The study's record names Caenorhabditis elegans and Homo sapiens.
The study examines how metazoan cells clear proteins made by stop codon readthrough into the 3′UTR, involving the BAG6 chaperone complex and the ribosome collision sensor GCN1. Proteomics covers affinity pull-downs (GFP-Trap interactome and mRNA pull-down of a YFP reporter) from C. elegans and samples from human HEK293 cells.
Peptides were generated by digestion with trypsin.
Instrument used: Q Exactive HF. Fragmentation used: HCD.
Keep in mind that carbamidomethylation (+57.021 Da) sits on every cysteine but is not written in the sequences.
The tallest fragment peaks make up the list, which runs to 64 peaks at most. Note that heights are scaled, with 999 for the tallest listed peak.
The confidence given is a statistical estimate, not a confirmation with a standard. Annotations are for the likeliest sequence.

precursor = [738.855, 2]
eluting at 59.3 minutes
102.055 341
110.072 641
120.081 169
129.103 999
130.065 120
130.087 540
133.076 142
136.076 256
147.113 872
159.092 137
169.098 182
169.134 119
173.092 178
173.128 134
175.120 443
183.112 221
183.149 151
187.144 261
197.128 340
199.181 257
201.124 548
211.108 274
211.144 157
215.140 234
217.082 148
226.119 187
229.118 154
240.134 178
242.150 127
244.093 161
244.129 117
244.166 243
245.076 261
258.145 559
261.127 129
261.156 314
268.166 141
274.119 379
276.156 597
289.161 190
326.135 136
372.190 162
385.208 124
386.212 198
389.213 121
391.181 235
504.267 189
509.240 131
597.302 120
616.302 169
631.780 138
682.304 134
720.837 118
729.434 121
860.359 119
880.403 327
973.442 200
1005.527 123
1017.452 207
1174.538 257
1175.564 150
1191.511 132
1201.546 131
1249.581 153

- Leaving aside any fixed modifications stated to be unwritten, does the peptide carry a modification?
  Modifications to report: none.

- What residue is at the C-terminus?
  K, that is, lysine.

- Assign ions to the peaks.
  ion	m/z
imm(E)	102.055
imm(H)	110.072
imm(F)	120.081
y1-H2O	129.103
y1-NH3	130.087
y1	147.113
TA internal	173.092
a2	187.144
b2-H2O	197.128
DI-CO internal	201.124
b2	215.140
DE-CO internal	217.082
DI internal	229.118
DE internal	245.076
y2-H2O	258.145
b3-H2O	268.166
y2	276.156
y3	391.181
y4	504.267
y9++	509.240
b6	597.302
y12++	631.780
y13++	682.304
y8	880.403
b10	973.442
y9	1017.452
y11	1191.511
b12	1201.546

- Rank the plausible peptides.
  LTASSHGGFDIDEK
Estimated confidence: near certain
Other contenders: none in contention

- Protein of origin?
  Golgi SNAP receptor complex member 1 (gos-28, Q95ZW1, Caenorhabditis elegans), residues 29 to 42.

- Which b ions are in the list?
  b2, b6, b10 and b12.

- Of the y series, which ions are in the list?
  y1, y2, y3, y4, y8, y9, y11, y12 and y13.

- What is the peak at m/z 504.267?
  Assignment for m/z 504.267: y4, i.e. the last 4 residues (IDEK), charge 1+.